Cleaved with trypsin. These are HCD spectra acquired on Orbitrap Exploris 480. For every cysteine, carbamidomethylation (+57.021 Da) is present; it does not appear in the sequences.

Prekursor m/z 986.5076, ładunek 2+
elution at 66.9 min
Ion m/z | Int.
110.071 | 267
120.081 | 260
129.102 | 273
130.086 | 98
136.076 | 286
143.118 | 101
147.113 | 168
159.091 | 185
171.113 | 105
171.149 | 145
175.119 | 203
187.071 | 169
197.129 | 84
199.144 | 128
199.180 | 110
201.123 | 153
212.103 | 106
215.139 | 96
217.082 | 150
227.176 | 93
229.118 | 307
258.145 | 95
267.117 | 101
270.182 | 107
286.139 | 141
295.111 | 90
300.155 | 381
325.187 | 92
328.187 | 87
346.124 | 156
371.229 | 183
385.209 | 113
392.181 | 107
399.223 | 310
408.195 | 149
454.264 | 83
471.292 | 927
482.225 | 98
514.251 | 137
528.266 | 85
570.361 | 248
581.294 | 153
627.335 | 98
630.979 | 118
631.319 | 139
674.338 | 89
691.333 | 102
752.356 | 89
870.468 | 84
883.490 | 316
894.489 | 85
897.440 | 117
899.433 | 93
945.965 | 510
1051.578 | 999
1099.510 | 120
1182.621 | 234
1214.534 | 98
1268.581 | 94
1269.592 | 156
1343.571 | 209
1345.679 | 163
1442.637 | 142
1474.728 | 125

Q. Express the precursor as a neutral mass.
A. Take the m/z, subtract 1.00728, multiply what remains by 2, and you get 1971.001 Da.

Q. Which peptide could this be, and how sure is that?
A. {"LDAVVEYMPAPTDVPNIK": "high"}

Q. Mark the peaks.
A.
  129.102 y1-H2O
  130.086 y1-NH3
  136.076 imm. Y
  143.118 int(AV-CO)
  147.113 y1
  171.113 int(AV)
  171.149 int(VV-CO)
  187.071 int(DA)
  197.129 int(VP)
  199.144 int(VV)
  201.123 a2
  212.103 int(PN)
  217.082 int(TD)
  229.118 b2
  267.117 int(YM-CO)
  270.182 int(AVV)
  286.139 int(DAV)
  295.111 int(YM)
  300.155 b3
  325.187 int(PNI)
  328.187 int(VVE)
  371.229 a4
  385.209 int(DAVV)
  392.181 int(VEY)
  399.223 b4
  454.264 y4-NH3
  471.292 y4
  482.225 int(PAPTD)
  570.361 y5
  581.294 int(PAPTDV)
  627.335 b6
  883.490 y8
  1051.578 y10
  1182.621 y11
  1345.679 y12
  1474.728 y13